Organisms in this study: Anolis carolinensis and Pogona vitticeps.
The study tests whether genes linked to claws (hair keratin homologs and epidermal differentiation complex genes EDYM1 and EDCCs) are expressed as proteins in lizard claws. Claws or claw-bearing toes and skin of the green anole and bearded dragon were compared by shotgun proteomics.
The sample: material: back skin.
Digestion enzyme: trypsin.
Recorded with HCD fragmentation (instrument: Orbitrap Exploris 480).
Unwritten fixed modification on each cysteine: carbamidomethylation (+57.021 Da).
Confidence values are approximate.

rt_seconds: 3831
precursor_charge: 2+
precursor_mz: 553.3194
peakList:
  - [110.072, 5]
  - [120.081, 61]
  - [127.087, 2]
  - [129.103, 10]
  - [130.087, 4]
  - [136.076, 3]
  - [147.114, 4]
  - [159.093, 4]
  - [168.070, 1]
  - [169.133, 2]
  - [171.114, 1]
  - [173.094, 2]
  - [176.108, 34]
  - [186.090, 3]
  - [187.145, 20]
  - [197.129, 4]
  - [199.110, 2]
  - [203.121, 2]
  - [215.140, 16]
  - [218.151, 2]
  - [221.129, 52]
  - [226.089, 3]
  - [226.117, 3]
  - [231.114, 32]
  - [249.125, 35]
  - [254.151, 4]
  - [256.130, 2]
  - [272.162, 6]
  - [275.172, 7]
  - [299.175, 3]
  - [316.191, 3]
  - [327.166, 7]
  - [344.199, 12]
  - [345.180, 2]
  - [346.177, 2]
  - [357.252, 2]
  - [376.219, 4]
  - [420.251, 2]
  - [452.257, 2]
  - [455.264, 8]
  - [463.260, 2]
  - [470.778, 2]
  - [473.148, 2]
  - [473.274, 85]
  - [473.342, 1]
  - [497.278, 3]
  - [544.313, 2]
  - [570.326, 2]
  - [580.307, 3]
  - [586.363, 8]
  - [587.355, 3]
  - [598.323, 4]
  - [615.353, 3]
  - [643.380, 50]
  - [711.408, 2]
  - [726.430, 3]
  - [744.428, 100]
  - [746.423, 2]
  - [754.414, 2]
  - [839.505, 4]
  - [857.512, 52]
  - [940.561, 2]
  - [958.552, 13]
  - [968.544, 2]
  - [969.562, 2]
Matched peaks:
y1 +K	147.114
y2 +A	218.151
y3 +G	275.172
y4 +T	376.219
y5 +P	473.274
y6 +L	586.363
y7 +G	643.380
y8 +T	744.428
y9 +I	857.512
y10 +T	958.552
b2 +FT	249.125
b4 +IT	463.260
y1-H2O	129.103
y1-NH3	130.087
y5-H2O	455.264
y9-H2O	839.505
y9-H2O++	420.251
y10-H2O++	470.778
b2-H2O	231.114
b3-H2O	344.199
b6-H2O	615.353
a2	221.129
prec-H2O++	544.313
internal-GL	171.114
internal-TI-CO	187.145
internal-TI-H2O	197.129
internal-PT	199.110
internal-TI	215.140
internal-ITG-H2O	254.151
internal-PTG	256.130
internal-ITG	272.162
internal-PTGA	327.166
immonium F	120.081
Suggested sequence: FTITGLPTGAK
Assignment confidence: firm, 99%
Elemental formula: C51H84N12O15
Precursor mass error: +5.7 ppm
Bonds covered: 10 of 10
Protein match: Myosin-binding protein C, slow-type isoform X1 (MYBPC1, A0A6J0U5T7)
Location: 867-877
Taxon: Pogona vitticeps
Order not shown by the fragments: none